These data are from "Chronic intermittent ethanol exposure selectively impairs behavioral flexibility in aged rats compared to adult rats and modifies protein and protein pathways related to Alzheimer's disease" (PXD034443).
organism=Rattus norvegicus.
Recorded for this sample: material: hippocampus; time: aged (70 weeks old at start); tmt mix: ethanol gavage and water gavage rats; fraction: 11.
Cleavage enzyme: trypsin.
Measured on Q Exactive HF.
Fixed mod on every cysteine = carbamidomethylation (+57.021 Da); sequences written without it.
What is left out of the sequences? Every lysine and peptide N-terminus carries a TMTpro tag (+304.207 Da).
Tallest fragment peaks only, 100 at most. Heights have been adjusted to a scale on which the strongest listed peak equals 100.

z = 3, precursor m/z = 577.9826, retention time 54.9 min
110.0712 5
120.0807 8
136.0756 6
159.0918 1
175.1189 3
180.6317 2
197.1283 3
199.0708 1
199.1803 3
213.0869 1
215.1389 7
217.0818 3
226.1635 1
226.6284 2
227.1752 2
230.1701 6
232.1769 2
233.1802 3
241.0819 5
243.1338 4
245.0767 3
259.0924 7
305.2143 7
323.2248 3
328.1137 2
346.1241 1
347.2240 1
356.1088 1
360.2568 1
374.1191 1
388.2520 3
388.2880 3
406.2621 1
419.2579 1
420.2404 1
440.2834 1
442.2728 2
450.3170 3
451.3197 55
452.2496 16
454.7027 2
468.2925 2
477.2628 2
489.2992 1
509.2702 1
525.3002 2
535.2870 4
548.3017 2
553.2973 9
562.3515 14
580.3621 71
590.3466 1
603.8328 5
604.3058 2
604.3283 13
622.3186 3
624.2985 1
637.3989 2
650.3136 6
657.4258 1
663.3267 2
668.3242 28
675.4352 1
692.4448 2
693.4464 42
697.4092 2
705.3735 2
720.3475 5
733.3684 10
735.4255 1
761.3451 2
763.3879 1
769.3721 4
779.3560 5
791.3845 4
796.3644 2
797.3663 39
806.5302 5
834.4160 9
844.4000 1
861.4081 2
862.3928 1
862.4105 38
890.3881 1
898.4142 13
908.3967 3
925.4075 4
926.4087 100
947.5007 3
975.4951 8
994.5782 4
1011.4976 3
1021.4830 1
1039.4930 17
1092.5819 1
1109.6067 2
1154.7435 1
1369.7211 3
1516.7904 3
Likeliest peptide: M(+15.99)TDEEILEK (confidence 0.99)
PTMs: oxidation on M1; Calculated monoisotopic mass: 1730.9257 Da; Share of listed intensity explained: 80%; Cleavages seen: 8 of 8; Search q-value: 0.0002; Taxon: Rattus norvegicus; Precursor neutral mass: 1730.926 Da
Annotation:
  199.0708 internal TD-H2O
  199.1803 internal IL-CO
  215.1389 internal EI-CO
  217.0818 internal TD
  226.1635 y1 2+
  227.1752 internal IL
  241.0819 internal EE-H2O
  243.1338 internal EI
  245.0767 internal DE
  259.0924 internal EE
  305.2143 tag ion
  328.1137 internal TDE-H2O
  346.1241 internal TDE
  347.2240 y3 2+
  356.1088 internal DEE-H2O
  374.1191 internal DEE
  451.3197 y1
  452.2496 b1
  468.2925 y5 2+
  489.2992 b2-CH4SO
  525.3002 a2
  535.2870 b2-H2O
  553.2973 b2
  562.3515 y2-H2O
  580.3621 y2
  604.3283 b3-CH4SO
  650.3136 b3-H2O
  668.3242 b3
  675.4352 y3-H2O
  693.4464 y3
  733.3684 b4-CH4SO
  769.3721 a4
  779.3560 b4-H2O
  797.3663 b4
  806.5302 y4
  862.4105 b5-CH4SO
  898.4142 a5
  908.3967 b5-H2O
  926.4087 b5
  975.4951 b6-CH4SO
  1011.4976 a6
  1021.4830 b6-H2O
  1039.4930 b6